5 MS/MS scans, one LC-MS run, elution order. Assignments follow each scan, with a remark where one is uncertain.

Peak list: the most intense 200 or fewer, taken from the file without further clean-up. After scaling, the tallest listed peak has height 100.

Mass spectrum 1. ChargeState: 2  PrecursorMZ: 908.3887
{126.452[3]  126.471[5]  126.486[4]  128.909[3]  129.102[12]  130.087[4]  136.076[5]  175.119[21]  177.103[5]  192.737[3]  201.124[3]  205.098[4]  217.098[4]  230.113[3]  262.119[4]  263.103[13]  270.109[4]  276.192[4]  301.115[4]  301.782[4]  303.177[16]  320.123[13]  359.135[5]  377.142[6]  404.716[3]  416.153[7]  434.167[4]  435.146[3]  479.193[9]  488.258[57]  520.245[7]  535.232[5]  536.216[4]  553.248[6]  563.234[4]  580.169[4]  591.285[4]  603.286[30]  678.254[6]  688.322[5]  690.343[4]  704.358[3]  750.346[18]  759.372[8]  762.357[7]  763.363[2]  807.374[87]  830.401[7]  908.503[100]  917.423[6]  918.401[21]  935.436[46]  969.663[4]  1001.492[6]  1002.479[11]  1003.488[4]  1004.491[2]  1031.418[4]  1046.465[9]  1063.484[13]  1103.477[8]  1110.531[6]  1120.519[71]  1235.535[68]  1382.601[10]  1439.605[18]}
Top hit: GGFN(+0.98)GFDGQQGFDGQQR, high, 90%
Monoisotopic mass: 1814.7608 Da
Organism: Sordaria macrospora
Residues whose order the peaks leave open: G1-F3, G14-Q15
Marked peaks:
ion	m/z
y(1)	175.12
internal-GF-CO	177.10
internal-GF	205.10
b(3)	262.12
internal-FN(+0.98)	263.10
internal-DGQ	301.12
y(2)	303.18
internal-GFN(+0.98)	320.12
b(4)-H2O	359.14
b(4)	377.14
b(5)-H2O	416.15
b(5)	434.17
y(4)	488.26
b(6)-H2O	563.23
y(5)	603.29
b(7)-H2O	678.25
y(6)	750.35
y(7)	807.37
y(8)-H2O	917.42
y(8)-NH3	918.40
y(8)	935.44
y(9)-NH3	1046.47
y(9)	1063.48
y(10)-NH3	1103.48
y(10)	1120.52
y(11)	1235.54
y(12)	1382.60
y(13)	1439.61

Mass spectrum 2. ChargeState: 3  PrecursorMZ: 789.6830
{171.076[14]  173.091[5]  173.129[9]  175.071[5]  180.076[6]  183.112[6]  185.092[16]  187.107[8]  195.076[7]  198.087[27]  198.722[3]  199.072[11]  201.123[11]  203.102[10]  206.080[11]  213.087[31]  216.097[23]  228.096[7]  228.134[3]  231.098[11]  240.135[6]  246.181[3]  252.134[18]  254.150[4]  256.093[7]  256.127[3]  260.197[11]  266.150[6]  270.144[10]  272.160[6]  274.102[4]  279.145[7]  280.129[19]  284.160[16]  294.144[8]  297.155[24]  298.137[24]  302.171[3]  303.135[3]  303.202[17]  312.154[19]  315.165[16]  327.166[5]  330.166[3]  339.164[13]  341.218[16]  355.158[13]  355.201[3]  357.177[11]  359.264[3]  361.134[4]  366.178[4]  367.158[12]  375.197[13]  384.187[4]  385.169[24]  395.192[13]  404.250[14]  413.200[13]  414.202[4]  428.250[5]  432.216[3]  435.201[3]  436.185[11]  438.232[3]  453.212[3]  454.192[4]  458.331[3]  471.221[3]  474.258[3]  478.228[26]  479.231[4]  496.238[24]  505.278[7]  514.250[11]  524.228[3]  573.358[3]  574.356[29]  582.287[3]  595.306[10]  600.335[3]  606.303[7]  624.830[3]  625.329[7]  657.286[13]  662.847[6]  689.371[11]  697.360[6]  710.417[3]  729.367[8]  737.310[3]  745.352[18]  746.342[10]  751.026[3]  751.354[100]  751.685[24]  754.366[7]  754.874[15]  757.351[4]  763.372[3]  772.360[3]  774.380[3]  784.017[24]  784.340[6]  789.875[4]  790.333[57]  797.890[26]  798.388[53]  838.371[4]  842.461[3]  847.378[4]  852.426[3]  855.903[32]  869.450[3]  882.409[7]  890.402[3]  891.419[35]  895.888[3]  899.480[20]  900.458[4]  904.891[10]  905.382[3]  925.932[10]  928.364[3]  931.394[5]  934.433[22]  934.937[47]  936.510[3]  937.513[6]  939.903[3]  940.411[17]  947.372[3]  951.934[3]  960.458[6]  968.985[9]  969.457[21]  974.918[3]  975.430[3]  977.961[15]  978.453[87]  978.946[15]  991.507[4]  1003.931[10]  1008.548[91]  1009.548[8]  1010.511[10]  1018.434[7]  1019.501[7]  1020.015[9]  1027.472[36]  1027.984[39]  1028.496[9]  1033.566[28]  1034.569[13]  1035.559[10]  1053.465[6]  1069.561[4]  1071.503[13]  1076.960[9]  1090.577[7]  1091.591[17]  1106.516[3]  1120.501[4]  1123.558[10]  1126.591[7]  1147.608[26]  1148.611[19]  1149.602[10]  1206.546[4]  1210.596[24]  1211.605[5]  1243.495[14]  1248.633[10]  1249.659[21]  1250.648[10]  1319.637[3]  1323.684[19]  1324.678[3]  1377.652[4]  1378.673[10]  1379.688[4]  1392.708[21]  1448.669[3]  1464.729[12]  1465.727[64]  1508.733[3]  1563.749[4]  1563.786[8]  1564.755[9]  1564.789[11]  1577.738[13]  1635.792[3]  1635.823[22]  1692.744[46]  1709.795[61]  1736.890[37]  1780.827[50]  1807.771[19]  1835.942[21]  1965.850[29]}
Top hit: QSVSSADSDS(+79.97)LSDYRDGLTGVK, moderate, 75%; alternatively QSVSSADS(+79.97)DSLSDYRDGLTGVK, very low, 20%
Same sequence; the site is what is uncertain.
Organism: Sordaria macrospora
Marked peaks for the first candidate:
ion	m/z
b(2)-H2O	198.09
b(2)-NH3	199.07
b(2)	216.10
y(2)	246.18
internal-GLT-H2O	254.15
internal-SAD-H2O	256.09
internal-GLT	272.16
internal-SAD	274.10
b(3)-H2O	297.16
b(3)-NH3	298.14
y(3)	303.20
b(3)	315.17
internal-SSAD	361.13
b(4)-H2O	384.19
b(4)-NH3	385.17
y(4)	404.25
b(5)-H2O	471.22
y(6)	574.36
b(7)-H2O	657.29
y(7)	689.37
y(14)-H3PO4^2	754.37
p-NH3^3	784.02
y(15)-H3PO4^2	797.89
y(15)-NH3^2	838.37
y(16)-NH3^2	895.89
y(17)-NH3^2	931.39
y(18)-H3PO4^2	934.43
y(18)-H3PO4^2 isotope	934.94
y(17)^2	939.90
y(18)-NH3^2	974.92
y(19)-H3PO4^2	977.96
y(9)-NH3	991.51
y(9)	1008.55
y(9) isotope	1009.55
y(19)-NH3^2	1018.43
y(20)-H3PO4^2	1027.47
y(10)	1123.56
y(11)	1210.60
y(11) isotope	1211.61
y(12)	1323.68
y(12) isotope	1324.68
y(13)-H3PO4	1392.71
y(15)	1692.74
y(16)-H3PO4	1709.80
y(17)-H3PO4	1780.83
y(16)	1807.77
y(18)	1965.85

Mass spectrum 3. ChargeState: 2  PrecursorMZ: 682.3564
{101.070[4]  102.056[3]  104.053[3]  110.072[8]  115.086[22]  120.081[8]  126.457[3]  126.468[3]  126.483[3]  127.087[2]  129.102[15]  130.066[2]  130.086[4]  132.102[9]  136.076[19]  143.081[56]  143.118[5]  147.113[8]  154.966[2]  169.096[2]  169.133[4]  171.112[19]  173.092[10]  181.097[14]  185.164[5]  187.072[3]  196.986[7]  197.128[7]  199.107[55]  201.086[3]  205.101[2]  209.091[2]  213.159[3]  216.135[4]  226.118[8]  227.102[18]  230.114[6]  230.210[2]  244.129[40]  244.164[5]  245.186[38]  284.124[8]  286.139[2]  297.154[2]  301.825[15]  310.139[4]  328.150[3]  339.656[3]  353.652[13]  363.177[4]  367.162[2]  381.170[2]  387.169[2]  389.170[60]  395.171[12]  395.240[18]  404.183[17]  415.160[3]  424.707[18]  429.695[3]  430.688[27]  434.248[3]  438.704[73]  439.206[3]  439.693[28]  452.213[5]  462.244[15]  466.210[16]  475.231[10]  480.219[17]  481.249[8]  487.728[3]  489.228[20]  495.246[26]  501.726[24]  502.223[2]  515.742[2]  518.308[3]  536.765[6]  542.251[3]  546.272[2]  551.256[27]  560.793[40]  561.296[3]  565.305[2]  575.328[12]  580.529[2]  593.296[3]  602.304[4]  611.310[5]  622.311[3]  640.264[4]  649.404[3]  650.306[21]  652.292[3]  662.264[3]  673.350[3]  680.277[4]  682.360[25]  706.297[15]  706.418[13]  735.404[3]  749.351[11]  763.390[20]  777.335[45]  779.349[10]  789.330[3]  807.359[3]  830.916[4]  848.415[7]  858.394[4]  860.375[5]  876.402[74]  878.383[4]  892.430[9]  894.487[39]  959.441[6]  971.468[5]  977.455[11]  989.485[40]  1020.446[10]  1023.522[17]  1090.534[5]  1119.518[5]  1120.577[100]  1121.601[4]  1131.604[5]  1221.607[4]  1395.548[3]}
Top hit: AATPEGMGPHAVIL, very high, 99%
Monoisotopic mass: 1362.6966 Da
Organism: Sordaria macrospora
Specificity: one end was not made by the enzyme
Residues whose order the peaks leave open: G6-M7, P9-A11
Marked peaks:
ion	m/z
immonium E	102.06
immonium M	104.05
immonium H	110.07
a(2)	115.09
y(1)	132.10
b(2)	143.08
a(3)	216.14
b(3)-H2O	226.12
b(3)	244.13
y(2)	245.19
internal-PEG	284.12
internal-TPE-H2O	310.14
internal-TPE	328.15
internal-GPHA	363.18
internal-PEGM	415.16
b(5)-H2O	452.21
b(10)-H2O^2	466.21
b(11)-H2O^2	501.73
b(11)-H2O^2 isotope	502.22
internal-PHAVI	518.31
b(12)-H2O^2	551.26
y(11)^2	560.79
y(11)^2 isotope	561.30
y(12)-H2O^2	602.30
y(12)^2	611.31
b(7)-H2O	640.26
y(6)	649.40
p-H2O^2	673.35
y(7)	706.42
y(9)	894.49
b(11)	1020.45
y(10)	1023.52
b(12)	1119.52
y(11)	1120.58
y(12)	1221.61

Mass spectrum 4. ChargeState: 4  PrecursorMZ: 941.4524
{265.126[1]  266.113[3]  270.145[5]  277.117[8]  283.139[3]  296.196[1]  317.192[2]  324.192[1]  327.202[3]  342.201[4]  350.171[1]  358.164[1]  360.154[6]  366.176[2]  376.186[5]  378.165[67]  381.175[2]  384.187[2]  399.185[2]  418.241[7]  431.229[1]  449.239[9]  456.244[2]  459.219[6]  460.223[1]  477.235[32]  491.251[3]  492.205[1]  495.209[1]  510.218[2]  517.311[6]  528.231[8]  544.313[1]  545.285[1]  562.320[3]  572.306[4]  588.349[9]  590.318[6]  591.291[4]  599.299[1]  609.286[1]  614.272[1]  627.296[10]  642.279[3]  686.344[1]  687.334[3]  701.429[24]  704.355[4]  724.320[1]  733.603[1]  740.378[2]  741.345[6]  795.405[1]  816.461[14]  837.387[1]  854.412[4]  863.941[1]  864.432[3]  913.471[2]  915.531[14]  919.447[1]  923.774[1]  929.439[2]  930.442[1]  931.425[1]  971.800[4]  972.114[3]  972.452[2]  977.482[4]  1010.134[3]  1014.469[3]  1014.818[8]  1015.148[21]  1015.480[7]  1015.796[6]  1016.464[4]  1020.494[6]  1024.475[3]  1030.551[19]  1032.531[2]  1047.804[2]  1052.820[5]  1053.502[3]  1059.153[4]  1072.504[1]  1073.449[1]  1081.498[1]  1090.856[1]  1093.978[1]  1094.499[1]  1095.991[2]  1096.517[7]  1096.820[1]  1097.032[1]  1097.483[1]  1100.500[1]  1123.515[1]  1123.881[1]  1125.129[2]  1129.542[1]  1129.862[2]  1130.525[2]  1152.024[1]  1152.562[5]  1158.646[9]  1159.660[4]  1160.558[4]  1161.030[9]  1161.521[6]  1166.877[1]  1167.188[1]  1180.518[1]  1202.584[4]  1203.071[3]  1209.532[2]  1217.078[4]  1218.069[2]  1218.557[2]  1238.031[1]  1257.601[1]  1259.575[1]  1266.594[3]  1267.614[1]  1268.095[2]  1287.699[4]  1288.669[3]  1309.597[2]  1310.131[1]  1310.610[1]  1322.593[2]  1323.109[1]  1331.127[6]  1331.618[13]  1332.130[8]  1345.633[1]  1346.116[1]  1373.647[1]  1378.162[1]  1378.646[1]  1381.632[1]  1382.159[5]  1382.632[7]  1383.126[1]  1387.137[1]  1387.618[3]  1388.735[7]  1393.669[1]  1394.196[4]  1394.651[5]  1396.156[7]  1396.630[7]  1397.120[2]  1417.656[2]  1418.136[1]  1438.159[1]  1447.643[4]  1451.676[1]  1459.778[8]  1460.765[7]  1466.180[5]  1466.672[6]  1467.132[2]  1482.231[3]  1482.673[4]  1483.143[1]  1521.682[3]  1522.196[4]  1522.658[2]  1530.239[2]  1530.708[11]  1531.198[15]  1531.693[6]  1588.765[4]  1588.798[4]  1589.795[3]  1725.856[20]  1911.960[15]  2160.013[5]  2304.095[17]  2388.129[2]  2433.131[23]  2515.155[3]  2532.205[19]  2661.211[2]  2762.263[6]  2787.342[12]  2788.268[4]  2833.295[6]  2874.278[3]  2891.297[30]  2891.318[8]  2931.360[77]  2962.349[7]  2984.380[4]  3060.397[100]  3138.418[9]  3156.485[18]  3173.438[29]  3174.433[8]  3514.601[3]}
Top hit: TFEVINPATEEVIC(+305.07)SVHEATEKDVDLAVTAAR, high, 85%
Monoisotopic mass: 3761.7764 Da
Organism: Sordaria macrospora
Residues whose order the peaks leave open: T1-F2, T9-E10, I13-C14, S15-V16, A30-R32
Marked peaks:
ion	m/z
internal-PAT	270.15
internal-FE	277.12
internal-NPA	283.14
y(3)	317.19
internal-EVI-H2O	324.19
internal-VIN	327.20
internal-EVI	342.20
a(3)	350.17
b(3)-H2O	360.15
internal-VHE	366.18
internal-FEV	376.19
b(3)	378.17
internal-NPAT	384.19
internal-PATE	399.19
y(4)	418.24
a(4)	449.24
internal-EVIN	456.24
b(4)-H2O	459.22
b(4)-H2O isotope	460.22
b(4)	477.24
y(5)	517.31
internal-PATEE	528.23
a(5)	562.32
b(5)-H2O	572.31
y(6)	588.35
b(5)	590.32
internal-PATEEV	627.30
b(6)-H2O	686.34
b(6)-NH3	687.33
y(7)	701.43
b(6)	704.36
y(8)	816.46
y(9)	915.53
y(26)^3	1020.49
y(10)	1030.55
b(26)^3	1059.15
y(19)-NH3^2	1152.02
y(11)	1158.65
y(20)^2	1217.08
y(21)-H2O^2	1257.60
y(21)^2	1266.59
y(12)	1287.70
y(22)-NH3^2	1322.59
y(22)^2	1331.13
y(22)^2 isotope	1331.62
y(22)^2 2nd isotope	1332.13
y(23)-NH3^2	1387.14
y(13)	1388.74
y(14)	1459.78
y(26)-NH3^2	1521.68
y(26)-NH3^2 isotope	1522.20
b(25)-H2O^2	1522.66
y(26)^2	1530.24
y(15)	1588.80
y(15) isotope	1589.80
y(16)	1725.86
y(18)	1911.96
y(20)	2433.13
y(21)-NH3	2515.16
y(21)	2532.21
y(22)	2661.21
y(24)-NH3	2874.28
y(24)	2891.32
y(25)	2962.35
y(27)-NH3	3156.49
y(27)	3173.44
y(27) isotope	3174.43
y(30)	3514.60

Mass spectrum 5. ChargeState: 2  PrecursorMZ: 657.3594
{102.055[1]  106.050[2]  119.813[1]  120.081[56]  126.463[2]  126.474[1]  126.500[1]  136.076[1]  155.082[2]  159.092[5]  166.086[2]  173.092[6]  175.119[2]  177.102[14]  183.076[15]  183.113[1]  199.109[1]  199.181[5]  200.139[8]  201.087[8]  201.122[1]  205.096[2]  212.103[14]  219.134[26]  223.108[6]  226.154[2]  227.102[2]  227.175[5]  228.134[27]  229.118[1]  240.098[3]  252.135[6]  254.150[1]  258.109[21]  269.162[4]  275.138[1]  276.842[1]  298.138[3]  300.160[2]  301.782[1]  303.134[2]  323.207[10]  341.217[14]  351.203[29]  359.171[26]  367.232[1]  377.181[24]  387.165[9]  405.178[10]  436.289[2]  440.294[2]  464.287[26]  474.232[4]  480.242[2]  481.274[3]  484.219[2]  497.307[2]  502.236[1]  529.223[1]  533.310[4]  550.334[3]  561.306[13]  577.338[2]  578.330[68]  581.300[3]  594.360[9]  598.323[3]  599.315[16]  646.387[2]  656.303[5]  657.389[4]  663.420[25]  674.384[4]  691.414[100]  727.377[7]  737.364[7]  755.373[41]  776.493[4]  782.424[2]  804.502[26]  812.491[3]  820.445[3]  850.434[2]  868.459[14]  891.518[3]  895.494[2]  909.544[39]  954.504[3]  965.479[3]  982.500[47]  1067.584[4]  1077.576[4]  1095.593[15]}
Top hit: EAGFPPGVLNIIS, very high, 99%
Monoisotopic mass: 1312.7027 Da
Organism: Sordaria macrospora
Specificity: one end was not made by the enzyme
Residues whose order the peaks leave open: E1-A2, P6-V8
Marked peaks:
ion	m/z
a(1)	102.06
y(1)	106.05
immonium F	120.08
a(2)	173.09
b(2)-H2O	183.08
b(2)	201.09
y(2)-H2O	201.12
y(2)	219.13
b(3)-H2O	240.10
internal-PPG	252.14
internal-PGV	254.15
b(3)	258.11
internal-LNI	341.22
internal-PPGV	351.20
internal-PGVL	367.23
a(4)	377.18
b(4)-H2O	387.17
b(4)	405.18
internal-PPGVL	464.29
b(5)-H2O	484.22
b(5)	502.24
internal-PPGVLN	578.33
internal-PGVLNI	594.36
a(8)	727.38
b(8)-H2O	737.36
b(8)	755.37
y(8)	812.49
b(9)	868.46
y(9)	909.54
a(10)	954.50
b(10)-NH3	965.48
b(10)	982.50
b(11)-H2O	1077.58
b(11)	1095.59

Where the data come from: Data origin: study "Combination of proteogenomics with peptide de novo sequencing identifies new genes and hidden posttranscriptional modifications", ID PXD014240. Material from Sordaria macrospora was analysed. The sample: strain: R19027 (wild type); genotype: wild type; genome: PRJNA391581; material: mycelium; time: 7 days; medium: BMM liquid medium; method: trypsin digestion, pH 8. The sample was digested using trypsin.